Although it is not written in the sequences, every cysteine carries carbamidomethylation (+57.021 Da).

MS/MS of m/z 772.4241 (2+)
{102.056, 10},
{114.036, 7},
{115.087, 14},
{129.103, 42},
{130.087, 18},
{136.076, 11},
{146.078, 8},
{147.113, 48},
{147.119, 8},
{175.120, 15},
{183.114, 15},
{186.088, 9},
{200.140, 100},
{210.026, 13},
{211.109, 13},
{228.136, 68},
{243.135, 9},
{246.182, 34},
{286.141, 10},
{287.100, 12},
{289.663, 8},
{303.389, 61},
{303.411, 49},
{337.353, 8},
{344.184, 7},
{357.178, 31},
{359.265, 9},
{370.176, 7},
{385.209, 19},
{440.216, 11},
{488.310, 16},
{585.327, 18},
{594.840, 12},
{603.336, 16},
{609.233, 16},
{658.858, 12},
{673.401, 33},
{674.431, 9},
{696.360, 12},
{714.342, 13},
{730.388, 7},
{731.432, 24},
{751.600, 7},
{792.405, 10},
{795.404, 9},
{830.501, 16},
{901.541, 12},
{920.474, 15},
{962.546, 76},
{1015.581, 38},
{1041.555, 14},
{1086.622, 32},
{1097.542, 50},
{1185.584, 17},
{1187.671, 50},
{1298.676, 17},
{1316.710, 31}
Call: NLETANAVKDEIVK (almost certain)
Elemental formula: C66H114N18O24; Error: +5.4 ppm; Intensity explained: 58%; Bond coverage: 12 of 13; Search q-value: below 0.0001; Measured neutral mass: 1542.834 Da; Residues the ladder does not order: N1-L2
Assignments:
102.056,immonium E
129.103,y1-H2O
130.087,y1-NH3
147.113,y1
186.088,internal-AN
200.140,a2
211.109,b2-NH3
228.136,b2
243.135,internal-LE
246.182,y2
344.184,internal-LET
357.178,b3
359.265,y3
440.216,b4-H2O
488.310,y4
585.327,y5-H2O
603.336,y5
658.858,y12^2+
714.342,b7
731.432,y6
795.404,b8-H2O
830.501,y7
901.541,y8
1015.581,y9
1086.622,y10
1185.584,b11
1187.671,y11
1298.676,b12
1316.710,y12

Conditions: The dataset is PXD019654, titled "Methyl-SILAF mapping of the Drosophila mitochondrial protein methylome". The material is from Drosophila melanogaster. Proteins were subjected to digestion with trypsin. The technique used to fragment the peptides was HCD.